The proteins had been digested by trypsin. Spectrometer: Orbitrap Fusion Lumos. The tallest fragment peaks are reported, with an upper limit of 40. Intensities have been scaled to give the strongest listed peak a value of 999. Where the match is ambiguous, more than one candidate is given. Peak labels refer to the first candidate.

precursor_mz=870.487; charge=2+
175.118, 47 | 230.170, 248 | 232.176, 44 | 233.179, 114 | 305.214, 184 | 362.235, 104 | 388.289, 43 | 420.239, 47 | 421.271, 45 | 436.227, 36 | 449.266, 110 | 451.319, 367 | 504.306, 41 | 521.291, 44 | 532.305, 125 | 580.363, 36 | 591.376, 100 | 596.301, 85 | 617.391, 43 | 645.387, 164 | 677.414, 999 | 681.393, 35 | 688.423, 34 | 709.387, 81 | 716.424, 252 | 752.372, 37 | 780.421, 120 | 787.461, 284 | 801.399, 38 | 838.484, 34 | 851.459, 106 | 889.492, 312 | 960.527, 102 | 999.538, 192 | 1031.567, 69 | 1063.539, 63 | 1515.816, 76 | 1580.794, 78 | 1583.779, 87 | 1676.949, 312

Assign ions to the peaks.
y1 (451.319), y2 (580.363), y3 (677.414), y5 (889.492), y6 (960.527), y7 (1031.567), b1 (362.235), b2 (449.266), b3 (596.301), b4 (709.387), b5 (780.421), b6 (851.459), b8 (1063.539), b3-64 (532.305), b4-64 (645.387), b5-64 (716.424), b6-64 (787.461), b8-64 (999.538), a2 (421.271), a4 (681.393), tag ion (305.214)

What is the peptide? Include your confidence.
(+304.21)-GSM(+15.99)IAAPDPEK(+304.21) [90%]